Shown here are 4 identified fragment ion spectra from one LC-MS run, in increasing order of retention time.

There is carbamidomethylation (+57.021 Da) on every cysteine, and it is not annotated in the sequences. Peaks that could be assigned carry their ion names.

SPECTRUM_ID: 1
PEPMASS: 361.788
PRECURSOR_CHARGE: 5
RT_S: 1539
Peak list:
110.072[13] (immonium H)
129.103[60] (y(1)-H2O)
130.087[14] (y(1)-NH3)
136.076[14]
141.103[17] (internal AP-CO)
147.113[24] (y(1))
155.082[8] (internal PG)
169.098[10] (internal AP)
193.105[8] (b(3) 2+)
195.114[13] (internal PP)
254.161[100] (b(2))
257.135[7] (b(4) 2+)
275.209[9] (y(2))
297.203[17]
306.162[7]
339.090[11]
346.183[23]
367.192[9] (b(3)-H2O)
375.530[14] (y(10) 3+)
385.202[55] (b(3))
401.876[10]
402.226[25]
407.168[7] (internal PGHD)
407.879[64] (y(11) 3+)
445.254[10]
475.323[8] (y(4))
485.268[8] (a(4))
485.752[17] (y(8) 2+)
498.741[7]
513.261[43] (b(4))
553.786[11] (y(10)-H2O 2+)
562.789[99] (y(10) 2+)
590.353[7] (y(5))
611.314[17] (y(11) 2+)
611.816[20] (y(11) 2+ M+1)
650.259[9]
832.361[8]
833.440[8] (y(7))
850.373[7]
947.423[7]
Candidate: RPMQAPPGHDQDSLKK
Match confidence: 99%
PTMs: none; Order taken from the database: R1-P2, P7-G8, D10-Q11, S13-L14

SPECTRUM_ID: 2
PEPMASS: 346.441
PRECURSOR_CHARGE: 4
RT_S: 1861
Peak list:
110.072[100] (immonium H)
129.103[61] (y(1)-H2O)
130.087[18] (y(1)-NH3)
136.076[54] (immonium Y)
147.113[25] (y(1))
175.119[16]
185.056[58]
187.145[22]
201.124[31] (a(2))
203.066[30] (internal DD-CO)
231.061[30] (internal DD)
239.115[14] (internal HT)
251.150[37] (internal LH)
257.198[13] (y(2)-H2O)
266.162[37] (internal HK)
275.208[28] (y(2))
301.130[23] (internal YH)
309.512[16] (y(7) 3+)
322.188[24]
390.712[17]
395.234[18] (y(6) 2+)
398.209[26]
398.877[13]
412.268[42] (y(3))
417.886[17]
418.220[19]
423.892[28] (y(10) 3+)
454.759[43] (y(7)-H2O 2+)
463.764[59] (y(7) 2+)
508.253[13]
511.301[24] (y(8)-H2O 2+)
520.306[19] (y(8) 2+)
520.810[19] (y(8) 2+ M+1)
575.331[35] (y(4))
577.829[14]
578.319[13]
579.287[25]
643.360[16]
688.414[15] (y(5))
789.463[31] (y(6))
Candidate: LDDLHTLYHKK
Match confidence: 99%
PTMs: none; Order taken from the database: none

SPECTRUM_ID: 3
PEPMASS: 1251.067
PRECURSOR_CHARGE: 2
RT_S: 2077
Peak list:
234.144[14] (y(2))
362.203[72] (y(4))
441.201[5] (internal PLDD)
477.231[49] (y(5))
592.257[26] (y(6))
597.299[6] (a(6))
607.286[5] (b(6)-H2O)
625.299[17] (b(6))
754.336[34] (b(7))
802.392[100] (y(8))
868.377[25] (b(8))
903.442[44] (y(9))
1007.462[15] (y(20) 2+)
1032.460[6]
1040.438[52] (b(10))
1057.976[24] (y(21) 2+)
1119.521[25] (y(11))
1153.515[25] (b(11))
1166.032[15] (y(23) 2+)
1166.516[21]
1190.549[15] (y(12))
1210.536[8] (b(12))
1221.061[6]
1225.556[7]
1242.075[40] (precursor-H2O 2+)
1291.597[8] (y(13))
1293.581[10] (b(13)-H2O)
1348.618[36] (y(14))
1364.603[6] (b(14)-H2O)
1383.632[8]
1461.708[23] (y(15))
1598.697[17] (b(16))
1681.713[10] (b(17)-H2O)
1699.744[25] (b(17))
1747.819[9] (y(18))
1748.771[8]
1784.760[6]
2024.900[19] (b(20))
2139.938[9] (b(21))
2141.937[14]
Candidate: AVTDTHENGDLGTASETPLDDGASK
Match confidence: 99%
PTMs: none; Order taken from the database: A1-V2, T3-D4, G9-D10, S15-E16, P18-L19, G22-A23, S24-K25

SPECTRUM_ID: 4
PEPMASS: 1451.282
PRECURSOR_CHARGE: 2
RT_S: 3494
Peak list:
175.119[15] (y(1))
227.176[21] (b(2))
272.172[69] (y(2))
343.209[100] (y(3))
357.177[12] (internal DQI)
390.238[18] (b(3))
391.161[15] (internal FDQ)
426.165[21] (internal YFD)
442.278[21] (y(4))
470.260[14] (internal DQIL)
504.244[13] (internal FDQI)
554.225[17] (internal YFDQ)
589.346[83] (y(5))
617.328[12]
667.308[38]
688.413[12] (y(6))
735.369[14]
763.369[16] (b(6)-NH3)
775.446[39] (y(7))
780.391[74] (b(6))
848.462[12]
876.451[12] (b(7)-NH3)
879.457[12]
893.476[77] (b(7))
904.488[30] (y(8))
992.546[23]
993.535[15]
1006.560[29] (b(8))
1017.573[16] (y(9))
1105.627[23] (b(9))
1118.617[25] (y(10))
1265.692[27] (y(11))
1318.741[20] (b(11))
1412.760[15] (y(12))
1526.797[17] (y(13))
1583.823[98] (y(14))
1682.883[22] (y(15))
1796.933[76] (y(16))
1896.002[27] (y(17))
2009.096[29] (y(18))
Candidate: IIYFDQILVNVGNFFTLESVFVAPR
Match confidence: 99%
PTMs: none; Order taken from the database: F4-Q6

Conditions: This one is from Homo sapiens. The digesting enzyme was trypsin. Fragmentation type: HCD.